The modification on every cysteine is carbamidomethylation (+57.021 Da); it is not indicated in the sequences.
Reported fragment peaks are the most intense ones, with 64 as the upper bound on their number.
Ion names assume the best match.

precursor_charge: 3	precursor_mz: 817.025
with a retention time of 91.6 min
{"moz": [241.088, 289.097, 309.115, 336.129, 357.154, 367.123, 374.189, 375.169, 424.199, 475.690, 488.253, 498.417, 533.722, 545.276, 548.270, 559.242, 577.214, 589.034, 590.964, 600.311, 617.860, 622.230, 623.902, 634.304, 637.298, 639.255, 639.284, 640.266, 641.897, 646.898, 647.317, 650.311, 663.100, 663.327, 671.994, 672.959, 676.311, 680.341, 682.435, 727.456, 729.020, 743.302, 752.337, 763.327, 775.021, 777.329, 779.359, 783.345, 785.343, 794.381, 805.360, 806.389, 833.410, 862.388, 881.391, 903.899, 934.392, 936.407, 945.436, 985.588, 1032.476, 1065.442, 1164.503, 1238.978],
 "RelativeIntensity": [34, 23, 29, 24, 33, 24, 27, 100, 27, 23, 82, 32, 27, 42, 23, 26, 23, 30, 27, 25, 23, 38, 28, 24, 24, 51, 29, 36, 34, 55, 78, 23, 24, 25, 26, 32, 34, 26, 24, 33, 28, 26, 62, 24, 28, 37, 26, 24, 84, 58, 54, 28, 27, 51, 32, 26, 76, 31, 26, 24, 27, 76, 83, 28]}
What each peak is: 357.154: b3-H2O, 375.169: b3, 488.253: b4, 545.276: b5, 622.230: y5-NH3, 639.255: y5, 676.311: b6, 752.337: y6, 805.360: b7, 934.392: b8, 1065.442: b9, 1164.503: b10
Candidates: {"ITCLGMEEMVNQYQLFGCQQ": "confident"}
Formula: C103H161N27O34S4
Calculated mass: 2448.0582 Da
Share of listed intensity explained: 31%
Bonds covered: 10 of 19
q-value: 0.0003
Precursor neutral mass: 2448.053 Da
Residues whose order the peaks leave open: I1-C3, N11-Q14, F16-Q20

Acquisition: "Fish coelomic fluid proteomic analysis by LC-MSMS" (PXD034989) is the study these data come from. Proteins were cut into peptides with trypsin. MS instrument: timsTOF Pro.